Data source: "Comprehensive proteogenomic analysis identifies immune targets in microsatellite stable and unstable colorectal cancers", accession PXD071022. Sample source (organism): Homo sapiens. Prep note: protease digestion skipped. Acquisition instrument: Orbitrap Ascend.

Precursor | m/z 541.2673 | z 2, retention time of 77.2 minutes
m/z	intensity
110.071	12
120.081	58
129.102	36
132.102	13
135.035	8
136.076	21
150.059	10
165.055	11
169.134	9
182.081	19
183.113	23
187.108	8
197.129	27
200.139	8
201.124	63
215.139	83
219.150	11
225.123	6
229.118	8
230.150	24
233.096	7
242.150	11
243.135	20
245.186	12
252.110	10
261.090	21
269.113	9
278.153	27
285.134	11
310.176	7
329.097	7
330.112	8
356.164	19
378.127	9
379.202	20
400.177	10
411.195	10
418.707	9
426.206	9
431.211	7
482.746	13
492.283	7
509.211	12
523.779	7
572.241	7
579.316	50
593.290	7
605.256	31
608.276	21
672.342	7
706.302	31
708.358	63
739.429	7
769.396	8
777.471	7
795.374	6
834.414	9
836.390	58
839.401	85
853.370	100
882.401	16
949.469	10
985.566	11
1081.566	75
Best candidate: EIMESLTKM, probability 0.99
Modifications: none
Formula: C45H80N10O16S2
Calculated monoisotopic mass: 1080.5195 Da
Error: +0.5 ppm
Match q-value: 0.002
Species: Homo sapiens
Precursor neutral mass: 1080.520 Da
Identified fragments:
150.059	y1
215.139	a2
225.123	b2-H2O
243.135	b2
278.153	y2
356.164	b3-H2O
379.202	y3
411.195	y7-H2O^2
431.211	internal-ESLT
492.283	y4
572.241	b5-H2O
579.316	y5
708.358	y6
839.401	y7